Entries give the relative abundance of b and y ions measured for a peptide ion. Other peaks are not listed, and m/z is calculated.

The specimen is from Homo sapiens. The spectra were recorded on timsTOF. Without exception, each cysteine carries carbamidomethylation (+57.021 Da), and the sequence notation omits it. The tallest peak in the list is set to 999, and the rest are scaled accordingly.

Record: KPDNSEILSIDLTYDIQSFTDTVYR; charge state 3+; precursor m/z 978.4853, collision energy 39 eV
653.325 650 (y5) | 754.373 759 (y6) | 861.423 421 (y14(2+))
901.441 505 (y7) | 988.473 470 (y8) | 1116.532 831 (y9)
1229.616 999 (y10) | 1344.643 626 (y11)

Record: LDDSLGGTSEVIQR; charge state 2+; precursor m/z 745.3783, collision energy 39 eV
344.145 490 (b3) | 431.177 589 (b4) | 515.330 562 (y4)
544.261 624 (b5) | 731.405 500 (y6) | 832.452 401 (y7)
889.474 678 (y8) | 946.495 999 (y9) | 1059.579 214 (y10)
1146.611 214 (y11)

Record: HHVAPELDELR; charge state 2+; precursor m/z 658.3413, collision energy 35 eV
275.125 389 (b2) | 288.203 519 (y2) | 374.194 409 (b3)
417.246 493 (y3) | 445.231 616 (b4) | 774.399 130 (y6)
784.410 305 (b7) | 871.452 383 (y7) | 942.489 999 (y8)
1028.480 376 (b9) | 1041.557 791 (y9) | 1178.616 162 (y10)

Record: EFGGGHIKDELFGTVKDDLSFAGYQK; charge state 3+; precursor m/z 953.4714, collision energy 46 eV
495.256 366 (y4) | 566.293 422 (y5) | 585.242 354 (b6)
698.326 391 (b7) | 713.362 205 (y6) | 736.375 999 (y13(2+))
764.886 292 (y14(2+)) | 800.394 124 (y7) | 826.421 552 (b8)
858.441 341 (b16(2+)) | 915.955 453 (b17(2+)) | 941.448 354 (b9)
959.483 490 (y17(2+)) | 1143.532 217 (y10) | 1330.643 316 (b12)

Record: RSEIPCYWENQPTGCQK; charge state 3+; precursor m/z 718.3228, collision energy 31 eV
345.666 770 (y6(2+)) | 435.202 696 (y3) | 453.711 467 (b7(2+))
466.716 74 (y8(2+)) | 486.267 287 (b4) | 593.271 164 (y5)
624.277 999 (y10(2+)) | 690.324 524 (y6) | 732.322 180 (b11(2+))
743.350 385 (b6) | 818.383 311 (y7) | 906.414 188 (b7)
932.425 540 (y8) | 1061.468 156 (y9) | 1221.536 270 (b9)
1247.547 74 (y10)

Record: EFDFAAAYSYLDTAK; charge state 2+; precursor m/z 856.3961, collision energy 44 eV
392.145 479 (b3) | 434.225 730 (y4) | 547.309 512 (y5)
681.288 999 (b6) | 710.372 529 (y6) | 797.404 730 (y7)
960.467 218 (y8) | 1031.504 470 (y9) | 1102.542 285 (y10)
1173.579 529 (y11) | 1320.647 252 (y12)

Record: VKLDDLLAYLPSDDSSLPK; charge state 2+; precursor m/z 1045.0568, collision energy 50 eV
684.393 278 (b6) | 797.477 405 (b7) | 868.514 291 (b8)
945.452 506 (y9) | 1031.577 999 (b9) | 1144.661 303 (b10)
1221.600 544 (y11) | 1292.637 455 (y12)

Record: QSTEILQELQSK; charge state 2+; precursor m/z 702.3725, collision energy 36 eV
234.145 543 (y2) | 446.188 749 (b4) | 475.287 532 (y4)
559.272 847 (b5) | 604.330 467 (y5) | 672.356 576 (b6)
732.389 608 (y6) | 845.473 423 (y7) | 958.557 282 (y8)
1087.599 380 (y9) | 1188.647 999 (y10)

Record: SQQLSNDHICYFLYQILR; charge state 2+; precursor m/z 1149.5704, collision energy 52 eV
344.156 245 (b3) | 529.346 690 (y4) | 658.315 536 (b6)
773.342 627 (b7) | 910.401 999 (b8) | 952.561 545 (y7)
1023.485 82 (b9)

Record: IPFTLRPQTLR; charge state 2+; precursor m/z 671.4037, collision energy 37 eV
211.144 774 (b2) | 288.203 215 (y2) | 358.213 558 (b3)
389.251 578 (y3) | 572.344 872 (b5) | 614.362 999 (y5)
728.445 793 (b6) | 1167.688 881 (b10) | 1228.716 813 (y10)